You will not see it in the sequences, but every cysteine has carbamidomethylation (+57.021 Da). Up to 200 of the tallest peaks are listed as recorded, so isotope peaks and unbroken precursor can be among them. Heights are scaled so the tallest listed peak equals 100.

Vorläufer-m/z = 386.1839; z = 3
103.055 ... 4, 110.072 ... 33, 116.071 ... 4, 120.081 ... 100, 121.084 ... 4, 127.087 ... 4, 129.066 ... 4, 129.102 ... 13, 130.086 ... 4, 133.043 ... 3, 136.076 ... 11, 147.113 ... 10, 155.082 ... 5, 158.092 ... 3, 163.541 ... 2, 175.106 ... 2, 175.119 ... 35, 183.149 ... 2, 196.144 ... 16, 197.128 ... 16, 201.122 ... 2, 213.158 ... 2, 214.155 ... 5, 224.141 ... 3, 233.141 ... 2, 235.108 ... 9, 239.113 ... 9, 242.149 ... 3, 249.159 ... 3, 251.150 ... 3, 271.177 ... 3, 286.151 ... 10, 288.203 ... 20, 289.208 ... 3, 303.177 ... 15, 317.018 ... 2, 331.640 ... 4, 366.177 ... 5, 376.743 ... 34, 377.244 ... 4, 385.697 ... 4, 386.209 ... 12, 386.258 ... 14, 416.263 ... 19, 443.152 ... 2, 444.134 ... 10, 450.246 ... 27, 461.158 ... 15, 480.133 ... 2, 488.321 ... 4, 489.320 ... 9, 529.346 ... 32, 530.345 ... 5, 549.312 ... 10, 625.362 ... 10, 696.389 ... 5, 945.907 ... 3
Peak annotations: 175.119 -> y1 +R | 303.177 -> y2 +Q | 450.246 -> y3 +F | 549.312 -> y4 +V | 696.389 -> y5 +F | 461.158 -> b3 +CYH | 158.092 -> y1-17 | 286.151 -> y2-17 | 443.152 -> b3-18 | 133.043 -> a1 | 110.072 -> immonium H | 120.081 -> immonium F | 136.076 -> immonium Y | 121.084 -> immonium F 13C
Suggested sequence: CYHFVFQR, probability 99%
Error: +1.3 ppm
Explained intensity: 45%
Bonds covered: 5 of 7
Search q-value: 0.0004

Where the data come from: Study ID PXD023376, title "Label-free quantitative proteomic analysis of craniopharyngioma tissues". Sample origin: Homo sapiens. Sample details: material: tumor tissue; clinical group: papillary craniopharyngioma. The proteins were cleaved with trypsin. The spectra come from Q Exactive Plus, and fragmentation was by HCD.